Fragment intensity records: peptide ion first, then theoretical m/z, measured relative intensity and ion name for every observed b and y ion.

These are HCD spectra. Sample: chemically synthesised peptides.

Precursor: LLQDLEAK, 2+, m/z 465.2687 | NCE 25
147.113 2 y1
218.150 9 y2
227.175 34 b2
230.642 1 y4 2+
347.193 3 y3
352.185 7 y6 2+
355.234 3 b3
408.727 10 y7 2+
460.277 6 y4
470.261 1 b4
575.304 20 y5
583.345 1 b5
703.362 100 y6
712.388 1 b6
783.425 1 b7
816.446 21 y7

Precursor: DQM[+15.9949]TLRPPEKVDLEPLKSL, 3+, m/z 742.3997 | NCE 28
132.102 13 y1
219.134 66 y2
244.093 74 b2
347.229 52 y3
381.184 7 b6 2+
391.128 25 b3
492.176 7 b4
557.366 68 y5
571.345 4 y10 2+
606.806 4 b10 2+
656.340 25 b11 2+
686.408 17 y6
713.853 32 b12 2+
732.919 26 y13 2+
761.361 100 b6
799.492 17 y7
810.970 16 y14 2+
834.917 26 b14 2+
867.512 18 y15 2+
883.443 14 b15 2+
914.519 31 y8
918.035 37 y16 2+
939.985 61 b16 2+
991.553 43 y17 2+
1004.033 32 b17 2+
1013.588 19 y9
1047.549 7 b18 2+
1084.509 13 b9
1212.604 5 b10

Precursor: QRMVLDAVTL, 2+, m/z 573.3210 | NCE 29
132.102 16 y1
233.150 73 y2
285.167 1 b2
332.218 1 y3
372.197 9 b6 2+
407.716 19 b7 2+
416.207 1 b3
457.250 3 b8 2+
507.774 25 b9 2+
515.276 4 b4
628.360 7 b5
743.387 29 b6
814.424 79 b7
913.492 100 b8
1014.540 9 b9

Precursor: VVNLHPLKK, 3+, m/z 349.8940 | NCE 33
147.113 68 y1
199.144 8 b2
275.208 39 y2
311.705 16 y5 2+
313.187 4 b3
388.292 14 y3
425.269 12 y7 2+
474.803 5 y8 2+
485.345 100 y4
622.404 14 y5
735.488 9 y6
849.531 10 y7

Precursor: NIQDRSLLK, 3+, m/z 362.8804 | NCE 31
147.113 100 y1
228.134 5 b2
260.197 31 y2
308.711 12 y5 2+
366.224 42 y6 2+
430.253 56 y7 2+
460.313 4 y4
486.795 12 y8 2+
616.414 4 y5
859.500 6 y7

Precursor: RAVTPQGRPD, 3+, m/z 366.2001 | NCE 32
228.146 29 b2
231.098 45 y2
327.214 89 b3
428.262 95 b4
444.220 100 y4
572.279 34 y5
669.331 32 y6

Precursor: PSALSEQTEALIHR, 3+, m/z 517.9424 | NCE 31
156.593 6 y2 2+
175.119 28 y1
185.092 29 b2
213.135 5 y3 2+
256.129 24 b3
269.677 12 y4 2+
305.195 14 y5 2+
312.178 46 y2
369.213 32 b4
369.716 8 y6 2+
420.240 14 y7 2+
425.262 72 y3
456.245 16 b5
484.270 7 y8 2+
538.346 65 y4
548.791 6 y9 2+
585.288 22 b6
592.307 28 y10 2+
609.383 100 y5
648.849 16 y11 2+
684.367 27 y12 2+
689.354 3 b13 2+
713.346 25 b7
727.884 41 y13 2+
738.426 65 y6
814.394 8 b8
839.473 52 y7
943.437 9 b9
967.532 12 y8
1014.474 8 b10
1096.575 6 y9
1127.558 3 b11
1183.607 6 y10

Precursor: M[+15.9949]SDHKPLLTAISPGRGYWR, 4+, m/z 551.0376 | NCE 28
175.119 4 y1
235.075 2 b2
413.200 10 b7 2+
421.891 2 y11 3+
446.233 7 y7 2+
469.742 16 b8 2+
489.749 19 y8 2+
520.266 7 b9 2+
524.262 4 y3
529.632 8 y14 3+
546.291 45 y9 2+
555.784 7 b10 2+
572.330 3 y15 3+
581.809 48 y10 2+
612.326 3 b11 2+
615.255 5 b5
618.016 3 y16 3+
632.333 100 y11 2+
656.359 7 y17 3+
685.369 6 y18 3+
688.875 30 y12 2+
704.369 4 b13 2+
745.417 6 y13 2+
793.944 15 y14 2+
825.392 4 b7
938.476 5 b8

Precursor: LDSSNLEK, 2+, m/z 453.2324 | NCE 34
147.113 21 y1
229.118 45 b2
276.155 28 y2
389.239 27 y3
503.282 13 y4
517.225 19 b5
590.314 18 y5
677.346 93 y6
792.373 100 y7

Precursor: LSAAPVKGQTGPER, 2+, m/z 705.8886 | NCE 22
175.119 15 y1
272.160 26 b3
343.198 30 b4
440.250 11 b5
534.793 100 y10 2+
570.312 41 y11 2+
605.831 32 y12 2+
649.347 27 y13 2+
667.414 10 b7
744.363 52 y7
872.458 19 y8
1068.580 90 y10
1210.654 11 y12

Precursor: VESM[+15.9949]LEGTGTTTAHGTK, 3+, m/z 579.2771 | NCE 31
147.113 31 y1
229.118 100 b2
248.160 8 y2
305.182 24 y3
316.150 12 b3
358.190 15 y7 2+
408.714 11 y8 2+
437.225 9 y9 2+
442.241 29 y4
463.186 12 b4
487.749 9 y10 2+
513.278 28 y5
516.259 37 y11 2+
576.270 9 b5
580.781 34 y12 2+
614.326 54 y6
637.323 39 y13 2+
705.312 13 b6
710.840 17 y14 2+
715.373 47 y7
754.357 97 y15 2+
816.421 19 y8
818.878 32 y16 2+
873.442 42 y9
974.490 13 y10
1031.512 45 y11
1160.554 17 y12
1273.638 12 y13